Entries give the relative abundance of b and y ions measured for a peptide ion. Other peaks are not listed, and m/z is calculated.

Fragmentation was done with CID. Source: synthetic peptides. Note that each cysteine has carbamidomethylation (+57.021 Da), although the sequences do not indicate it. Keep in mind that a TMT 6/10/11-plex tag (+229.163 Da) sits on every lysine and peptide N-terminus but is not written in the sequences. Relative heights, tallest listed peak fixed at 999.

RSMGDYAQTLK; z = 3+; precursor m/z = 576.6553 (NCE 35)
237.155 Th / 10 = b2^2 | 331.186 Th / 20 = b4^2 | 376.276 Th / 260 = y1 | 386.271 Th / 10 = b1 | 388.700 Th / 999 = b5^2
470.231 Th / 70 = b6^2 | 473.303 Th / 70 = b2 | 476.787 Th / 10 = y6^2 | 489.360 Th / 200 = y2 | 505.750 Th / 180 = b7^2
562.811 Th / 60 = y8^2 | 569.779 Th / 150 = b8^2 | 590.407 Th / 230 = y3 | 620.303 Th / 170 = b9^2 | 676.845 Th / 70 = b10^2
718.466 Th / 70 = y4 | 776.392 Th / 60 = b5 | 789.503 Th / 30 = y5 | 939.456 Th / 20 = b6 | 952.567 Th / 180 = y6
1010.493 Th / 50 = b7 | 1138.551 Th / 10 = b8

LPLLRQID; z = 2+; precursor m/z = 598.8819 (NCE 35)
247.129 Th / 10 = y2 | 343.254 Th / 529 = b1 | 411.792 Th / 230 = b5^2 | 427.758 Th / 20 = y7^2 | 440.307 Th / 20 = b2
475.821 Th / 280 = b6^2 | 531.289 Th / 30 = y4 | 532.363 Th / 769 = b7^2 | 553.391 Th / 170 = b3 | 644.373 Th / 30 = y5
666.475 Th / 150 = b4 | 757.457 Th / 20 = y6 | 822.576 Th / 40 = b5 | 854.509 Th / 999 = y7 | 950.635 Th / 20 = b6

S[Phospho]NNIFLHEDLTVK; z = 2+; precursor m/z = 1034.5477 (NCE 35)
376.276 Th / 999 = y1 | 397.169 Th / 50 = b1 | 475.344 Th / 120 = y2 | 576.392 Th / 170 = y3 | 592.348 Th / 10 = y8^2
625.254 Th / 50 = b3 | 632.800 Th / 20 = b8^2 | 689.476 Th / 629 = y4 | 690.313 Th / 180 = b9^2 | 722.424 Th / 10 = y10^2
738.339 Th / 180 = b4 | 746.855 Th / 30 = b10^2 | 779.446 Th / 50 = y11^2 | 797.379 Th / 70 = b11^2 | 804.503 Th / 230 = y5
836.467 Th / 130 = y12^2 | 846.913 Th / 659 = b12^2 | 885.407 Th / 190 = b5 | 933.545 Th / 220 = y6 | 998.491 Th / 300 = b6
1070.604 Th / 420 = y7 | 1135.550 Th / 100 = b7 | 1183.688 Th / 280 = y8 | 1264.593 Th / 100 = b8 | 1330.757 Th / 410 = y9
1379.619 Th / 240 = b9 | 1443.841 Th / 70 = y10 | 1492.703 Th / 70 = b10 | 1557.884 Th / 50 = y11 | 1593.751 Th / 170 = b11
1671.927 Th / 90 = y12 | 1692.820 Th / 639 = b12

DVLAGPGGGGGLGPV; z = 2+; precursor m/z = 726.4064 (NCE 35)
215.139 Th / 120 = y2 | 272.160 Th / 250 = y3 | 345.197 Th / 150 = b1 | 385.245 Th / 50 = y4 | 442.266 Th / 60 = y5
444.266 Th / 290 = b2 | 499.287 Th / 50 = y6 | 556.309 Th / 90 = y7 | 557.350 Th / 490 = b3 | 613.330 Th / 100 = y8
628.387 Th / 939 = b4 | 670.352 Th / 20 = y9 | 685.408 Th / 340 = b5 | 767.405 Th / 290 = y10 | 782.461 Th / 20 = b6
824.426 Th / 999 = y11 | 839.482 Th / 120 = b7 | 895.463 Th / 470 = y12 | 896.504 Th / 360 = b8 | 953.525 Th / 140 = b9
1008.547 Th / 340 = y13 | 1010.547 Th / 360 = b10 | 1067.568 Th / 170 = b11 | 1107.616 Th / 60 = y14 | 1180.652 Th / 929 = b12
1237.674 Th / 629 = b13

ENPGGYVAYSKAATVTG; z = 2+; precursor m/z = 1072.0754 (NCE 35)
359.213 Th / 90 = b1 | 473.256 Th / 240 = b2 | 570.308 Th / 30 = b3 | 599.337 Th / 20 = y10^2 | 627.330 Th / 50 = b4
684.351 Th / 90 = b5 | 787.425 Th / 20 = y14^2 | 812.940 Th / 240 = b11^2 | 835.951 Th / 30 = y15^2 | 847.415 Th / 230 = b6
848.459 Th / 480 = b12^2 | 876.535 Th / 110 = y7 | 883.978 Th / 839 = b13^2 | 892.973 Th / 10 = y16^2 | 934.501 Th / 729 = b14^2
946.483 Th / 240 = b7 | 963.567 Th / 210 = y8 | 984.036 Th / 999 = b15^2 | 1017.520 Th / 220 = b8 | 1034.559 Th / 649 = b16^2
1126.631 Th / 140 = y9 | 1180.584 Th / 190 = b9 | 1197.668 Th / 190 = y10 | 1267.616 Th / 70 = b10 | 1296.736 Th / 100 = y11
1459.799 Th / 40 = y12 | 1516.821 Th / 50 = y13 | 1573.842 Th / 30 = y14 | 1624.874 Th / 20 = b11 | 1670.895 Th / 230 = y15
1766.948 Th / 10 = b13 | 1784.938 Th / 80 = y16

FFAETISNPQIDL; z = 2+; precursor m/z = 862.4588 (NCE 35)
524.307 Th / 16 = b2 | 585.324 Th / 655 = y5 | 595.344 Th / 16 = b3 | 699.367 Th / 94 = y6 | 724.387 Th / 62 = b4
786.399 Th / 265 = y7 | 825.434 Th / 62 = b5 | 899.483 Th / 31 = y8 | 938.518 Th / 484 = b6 | 1000.531 Th / 31 = y9
1025.551 Th / 140 = b7 | 1139.593 Th / 999 = b8 | 1364.705 Th / 47 = b10

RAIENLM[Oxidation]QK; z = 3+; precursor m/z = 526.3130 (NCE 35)
350.221 Th / 400 = b4^2 | 376.276 Th / 599 = y1 | 407.243 Th / 400 = b5^2 | 463.785 Th / 799 = b6^2 | 504.334 Th / 999 = y2
537.302 Th / 200 = b7^2 | 601.332 Th / 200 = b8^2

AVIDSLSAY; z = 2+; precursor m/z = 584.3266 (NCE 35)
182.081 Th / 285 = y1 | 253.118 Th / 428 = y2 | 340.150 Th / 428 = y3 | 513.360 Th / 285 = b3 | 540.266 Th / 143 = y5
715.419 Th / 713 = b5 | 828.503 Th / 999 = b6 | 915.535 Th / 713 = b7 | 986.572 Th / 713 = b8